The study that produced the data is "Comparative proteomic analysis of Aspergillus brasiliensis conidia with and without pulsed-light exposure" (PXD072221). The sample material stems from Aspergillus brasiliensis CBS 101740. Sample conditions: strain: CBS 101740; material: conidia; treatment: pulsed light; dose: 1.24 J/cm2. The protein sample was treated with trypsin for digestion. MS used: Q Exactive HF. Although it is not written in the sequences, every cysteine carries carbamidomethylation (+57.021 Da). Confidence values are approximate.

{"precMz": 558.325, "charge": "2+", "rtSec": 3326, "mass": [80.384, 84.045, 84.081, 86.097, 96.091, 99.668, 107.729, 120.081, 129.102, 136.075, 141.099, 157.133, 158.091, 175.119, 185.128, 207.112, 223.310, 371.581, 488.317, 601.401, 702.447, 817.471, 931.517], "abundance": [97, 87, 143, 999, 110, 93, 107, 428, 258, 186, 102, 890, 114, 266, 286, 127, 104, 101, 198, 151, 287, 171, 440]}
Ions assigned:
* 86.10 = Imm-L/I
* 157.13 = a2
* 158.09 = y1-NH3
* 175.12 = y1
* 185.13 = b2
* 488.32 = y4
* 601.40 = y5
* 702.45 = y6
* 817.47 = y7
* 931.52 = y8
Putative peptide: ALNDTISLIR
Confidence: 99%
Other possibilities: none
Monoisotopic mass: 1114.6346 Da
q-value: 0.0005
Protein: Macro domain-containing protein (ASPBRDRAFT_51579, A0A1L9UVY3)
Protein's organism: Aspergillus brasiliensis
Observed mass: 1114.635 Da
Residues whose order the peaks leave open: A1-L2, S7-I9